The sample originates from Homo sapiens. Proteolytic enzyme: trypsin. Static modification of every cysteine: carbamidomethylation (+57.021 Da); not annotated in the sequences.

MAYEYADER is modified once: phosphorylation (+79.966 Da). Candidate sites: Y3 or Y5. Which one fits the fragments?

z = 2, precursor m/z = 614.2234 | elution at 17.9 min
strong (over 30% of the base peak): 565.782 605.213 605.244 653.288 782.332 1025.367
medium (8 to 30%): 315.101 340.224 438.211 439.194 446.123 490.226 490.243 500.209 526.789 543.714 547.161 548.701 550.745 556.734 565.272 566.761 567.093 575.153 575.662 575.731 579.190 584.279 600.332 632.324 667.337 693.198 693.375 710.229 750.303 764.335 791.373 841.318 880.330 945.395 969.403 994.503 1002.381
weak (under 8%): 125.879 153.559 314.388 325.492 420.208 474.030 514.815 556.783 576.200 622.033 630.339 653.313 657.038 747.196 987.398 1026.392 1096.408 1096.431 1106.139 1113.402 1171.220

Y3 is the site: MAY[+79.9663]EYADER. The fragment evidence, b4+ at 575.153, y5+ at 653.288 and y6+ at 782.332, agrees with Y3 but not with Y5.

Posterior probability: 0.99
Ion assignments: y4+ (490.226), y5+ +Y (653.288), y6+ +E (782.332), y7+ +Y[+79.9663] (1025.367), y8+ +A (1096.408), y8++ (548.701), b4+ (575.153), y6-H2O+ (764.335), a4+ (547.161), prec-H2O++ (605.213)